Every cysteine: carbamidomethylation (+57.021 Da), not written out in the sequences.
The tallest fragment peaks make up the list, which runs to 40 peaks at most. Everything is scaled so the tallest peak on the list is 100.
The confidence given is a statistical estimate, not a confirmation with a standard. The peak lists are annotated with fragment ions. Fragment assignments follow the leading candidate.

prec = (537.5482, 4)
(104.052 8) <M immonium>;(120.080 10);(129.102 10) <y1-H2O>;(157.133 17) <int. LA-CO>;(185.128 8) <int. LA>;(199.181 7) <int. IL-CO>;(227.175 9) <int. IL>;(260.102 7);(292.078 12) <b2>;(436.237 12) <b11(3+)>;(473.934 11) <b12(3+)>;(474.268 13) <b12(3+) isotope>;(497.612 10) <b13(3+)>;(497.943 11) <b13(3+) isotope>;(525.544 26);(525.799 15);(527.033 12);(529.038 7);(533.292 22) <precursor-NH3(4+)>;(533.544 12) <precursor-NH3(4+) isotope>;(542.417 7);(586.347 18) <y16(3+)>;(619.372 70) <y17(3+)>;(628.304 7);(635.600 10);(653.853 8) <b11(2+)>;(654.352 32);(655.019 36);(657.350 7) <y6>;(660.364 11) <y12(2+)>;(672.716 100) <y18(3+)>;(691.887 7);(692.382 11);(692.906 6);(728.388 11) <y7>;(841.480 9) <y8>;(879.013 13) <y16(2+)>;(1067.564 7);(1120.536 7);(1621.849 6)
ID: MCVPVLKDILHLADLPGQK
Match confidence: probable, 90%
Bonds covered: 7 of 18; Residues the ladder does not order: P4-K7, D8-H11, D14-K19

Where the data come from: Conditions of this sample: run type: standard. The data were collected using HCD fragmentation. The sample consists of synthetic peptides.